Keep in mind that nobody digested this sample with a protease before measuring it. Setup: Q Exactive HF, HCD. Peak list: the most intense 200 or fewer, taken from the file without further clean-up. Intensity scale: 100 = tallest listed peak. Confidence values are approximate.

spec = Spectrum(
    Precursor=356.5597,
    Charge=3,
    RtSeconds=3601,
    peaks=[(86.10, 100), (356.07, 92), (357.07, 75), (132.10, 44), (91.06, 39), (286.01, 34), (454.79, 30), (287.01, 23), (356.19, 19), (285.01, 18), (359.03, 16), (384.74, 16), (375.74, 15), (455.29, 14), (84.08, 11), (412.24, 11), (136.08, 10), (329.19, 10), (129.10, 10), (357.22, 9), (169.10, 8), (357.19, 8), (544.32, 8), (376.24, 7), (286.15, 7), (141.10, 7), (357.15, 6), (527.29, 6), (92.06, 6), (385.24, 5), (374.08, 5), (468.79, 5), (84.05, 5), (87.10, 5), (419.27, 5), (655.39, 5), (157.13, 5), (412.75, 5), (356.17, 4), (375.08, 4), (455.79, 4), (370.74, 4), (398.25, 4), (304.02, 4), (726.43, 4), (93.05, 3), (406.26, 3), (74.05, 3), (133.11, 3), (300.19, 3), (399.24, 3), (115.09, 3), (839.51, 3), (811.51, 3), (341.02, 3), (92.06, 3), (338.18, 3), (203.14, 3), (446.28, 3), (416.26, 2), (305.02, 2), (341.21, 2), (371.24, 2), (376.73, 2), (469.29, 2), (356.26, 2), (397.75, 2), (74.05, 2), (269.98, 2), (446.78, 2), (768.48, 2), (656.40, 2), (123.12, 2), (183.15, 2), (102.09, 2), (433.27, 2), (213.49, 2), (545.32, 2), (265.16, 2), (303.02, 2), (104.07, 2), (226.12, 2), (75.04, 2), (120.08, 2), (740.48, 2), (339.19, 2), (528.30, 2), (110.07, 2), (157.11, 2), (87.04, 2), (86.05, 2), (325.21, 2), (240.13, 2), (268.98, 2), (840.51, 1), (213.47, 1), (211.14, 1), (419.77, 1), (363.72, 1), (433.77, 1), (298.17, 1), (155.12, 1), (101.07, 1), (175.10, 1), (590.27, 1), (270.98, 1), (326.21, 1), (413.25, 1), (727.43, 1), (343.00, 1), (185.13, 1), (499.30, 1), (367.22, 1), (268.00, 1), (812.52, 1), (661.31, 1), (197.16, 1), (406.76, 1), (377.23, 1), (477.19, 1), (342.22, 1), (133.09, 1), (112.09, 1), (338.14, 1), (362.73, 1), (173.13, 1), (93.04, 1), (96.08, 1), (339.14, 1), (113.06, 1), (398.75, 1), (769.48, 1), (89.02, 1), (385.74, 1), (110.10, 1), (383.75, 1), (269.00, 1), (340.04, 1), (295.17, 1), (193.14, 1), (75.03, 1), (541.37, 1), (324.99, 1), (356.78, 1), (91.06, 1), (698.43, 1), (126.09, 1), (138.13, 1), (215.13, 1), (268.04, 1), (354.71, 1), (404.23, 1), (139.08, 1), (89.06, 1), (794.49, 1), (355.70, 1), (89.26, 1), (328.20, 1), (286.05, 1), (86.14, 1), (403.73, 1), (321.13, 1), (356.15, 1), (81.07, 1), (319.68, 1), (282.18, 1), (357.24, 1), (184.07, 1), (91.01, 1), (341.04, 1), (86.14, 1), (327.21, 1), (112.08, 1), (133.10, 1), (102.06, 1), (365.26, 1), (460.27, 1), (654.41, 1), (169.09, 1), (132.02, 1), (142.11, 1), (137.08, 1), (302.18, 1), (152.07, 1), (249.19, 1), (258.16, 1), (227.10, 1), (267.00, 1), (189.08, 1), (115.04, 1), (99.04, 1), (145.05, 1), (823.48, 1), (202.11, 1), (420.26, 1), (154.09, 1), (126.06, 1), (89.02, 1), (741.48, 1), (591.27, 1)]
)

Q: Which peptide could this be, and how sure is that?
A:
  RELQKLPAL (prob. 99%)

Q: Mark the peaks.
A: 84.05 (immonium E-H2O), 84.08 (immonium K-NH3), 86.10 (immonium L/I), 101.07 (immonium Q), 102.06 (immonium E), 112.09 (immonium R-NH3), 132.10 (y1), 133.11 (y1 isotope), 185.13 (y2-H2O), 203.14 (y2), 258.16 (a2), 282.18 (y3-H2O), 286.15 (b2), 300.19 (y3), 319.68 (b5-NH3(2+)), 328.20 (b5(2+)), 375.74 (b6-H2O(2+)), 376.24 (b6-H2O(2+) isotope), 384.74 (b6(2+)), 385.24 (b6(2+) isotope), 385.74 (b6(2+) 2nd isotope), 399.24 (b3), 433.27 (b7(2+)), 433.77 (b7(2+) isotope), 460.27 (b8-NH3(2+)), 468.79 (b8(2+)), 469.29 (b8(2+) isotope), 499.30 (a4), 527.29 (b4), 528.30 (b4 isotope), 541.37 (y5), 655.39 (b5), 656.40 (b5 isotope), 740.48 (a6), 741.48 (a6 isotope), 768.48 (b6), 769.48 (b6 isotope)